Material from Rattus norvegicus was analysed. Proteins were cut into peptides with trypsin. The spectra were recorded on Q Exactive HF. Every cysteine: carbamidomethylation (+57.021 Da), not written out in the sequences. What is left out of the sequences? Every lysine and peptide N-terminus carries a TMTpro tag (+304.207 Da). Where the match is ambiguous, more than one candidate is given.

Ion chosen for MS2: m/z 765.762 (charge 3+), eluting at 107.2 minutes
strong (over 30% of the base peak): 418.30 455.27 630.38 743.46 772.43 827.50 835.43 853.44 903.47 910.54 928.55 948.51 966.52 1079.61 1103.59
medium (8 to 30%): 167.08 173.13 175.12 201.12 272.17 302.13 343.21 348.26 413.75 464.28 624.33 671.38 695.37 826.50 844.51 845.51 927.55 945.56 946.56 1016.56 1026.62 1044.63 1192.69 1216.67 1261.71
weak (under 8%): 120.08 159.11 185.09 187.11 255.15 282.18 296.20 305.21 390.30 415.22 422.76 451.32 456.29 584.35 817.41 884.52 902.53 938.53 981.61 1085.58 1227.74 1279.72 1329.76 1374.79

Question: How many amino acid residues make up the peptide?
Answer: 19 amino acid residues.

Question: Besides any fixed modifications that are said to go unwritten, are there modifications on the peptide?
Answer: No reportable modification.

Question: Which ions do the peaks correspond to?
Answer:
| m/z | ion |
|---|---|
| 835.43 | b6-18 |
| 853.44 | b6 |
| 903.47 | y8 |
| 966.52 | b7 |
| 948.51 | b7-18 |
| 1103.59 | y10 |
| 1079.61 | b8 |
| 772.43 | y7 |
| 272.17 | y2 |
| 1216.67 | y11 |
| 695.37 | b4 |
| 1016.56 | y9 |
| 671.38 | y6 |
| 624.33 | b3 |
| 343.21 | y3 |
| 201.12 | int SL |
| 175.12 | y1 |
| 1261.71 | b10-18 |
| 1192.69 | b9 |
| 173.13 | int SL-28 |
| 282.18 | int IAP |
| 1329.76 | y12 |
| 255.15 | y2-17 |
| 584.35 | y5 |
| 1279.72 | b10 |
| 456.29 | y4 |
| 1085.58 | y10-18 |
| 120.08 | imm. F |
| 938.53 | a7 |
| 305.21 | cleaved tag |
| 1374.79 | b11-18 |

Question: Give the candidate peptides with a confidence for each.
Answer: FGDAASLLLSLMTSQIAPR
ID confidence: very high
Could also be: none found

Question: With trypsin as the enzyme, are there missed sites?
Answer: None.

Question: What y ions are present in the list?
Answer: y1, y2, y3, y4, y5, y6, y7, y8, y9, y10, y11 and y12.

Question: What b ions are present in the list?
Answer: b3, b4, b6, b7, b8, b9 and b10.